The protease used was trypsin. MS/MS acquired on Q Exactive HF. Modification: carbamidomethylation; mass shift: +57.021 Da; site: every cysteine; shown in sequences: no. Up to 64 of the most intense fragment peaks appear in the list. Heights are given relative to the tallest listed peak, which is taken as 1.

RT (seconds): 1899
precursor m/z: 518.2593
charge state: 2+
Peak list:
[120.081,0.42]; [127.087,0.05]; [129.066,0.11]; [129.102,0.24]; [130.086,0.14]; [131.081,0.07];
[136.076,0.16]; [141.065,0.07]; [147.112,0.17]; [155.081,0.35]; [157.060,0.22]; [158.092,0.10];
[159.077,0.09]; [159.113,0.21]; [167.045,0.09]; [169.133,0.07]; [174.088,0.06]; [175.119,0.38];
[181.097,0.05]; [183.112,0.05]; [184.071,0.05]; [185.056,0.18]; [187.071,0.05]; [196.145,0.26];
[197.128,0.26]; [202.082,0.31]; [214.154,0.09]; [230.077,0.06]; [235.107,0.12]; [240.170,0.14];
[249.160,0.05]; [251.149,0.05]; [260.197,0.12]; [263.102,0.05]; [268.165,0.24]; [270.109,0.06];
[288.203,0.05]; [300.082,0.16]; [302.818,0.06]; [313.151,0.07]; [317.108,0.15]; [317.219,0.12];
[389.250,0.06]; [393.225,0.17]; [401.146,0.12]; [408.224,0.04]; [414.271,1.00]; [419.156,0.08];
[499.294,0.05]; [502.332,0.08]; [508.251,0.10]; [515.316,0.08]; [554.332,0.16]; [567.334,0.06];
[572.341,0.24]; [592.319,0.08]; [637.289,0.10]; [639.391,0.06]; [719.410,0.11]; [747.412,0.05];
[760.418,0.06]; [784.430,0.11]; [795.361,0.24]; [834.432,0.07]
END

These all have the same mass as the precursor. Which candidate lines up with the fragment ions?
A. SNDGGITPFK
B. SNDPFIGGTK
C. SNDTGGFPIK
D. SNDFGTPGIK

Choice D (SNDFGTPGIK). The number of matched b and y ions is 5 for A, 5 for B, 6 for C and 10 for D.

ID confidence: very strong, 99%
Fragment assignments:
414.271  y4+
120.081  immonium F
155.081  int PG
202.082  b2+
572.341  y6+
129.102  y1-H2O+
268.165  int PGI
185.056  b2-NH3+
147.112  y1+
554.332  y6-H2O+
300.082  b3-NH3+
317.108  b3+
130.086  y1-NH3+
260.197  y2+
235.107  int DF-CO
317.219  y3+
719.410  y7+
159.077  int GT
515.316  y5+
834.432  y8+
141.065  int GT-H2O
313.151  int GTPG
131.081  int GT-CO
230.077  int ND
174.088  a2+
127.087  int PG-CO
184.071  b2-H2O+
263.102  int DF
249.160  y5-H2O++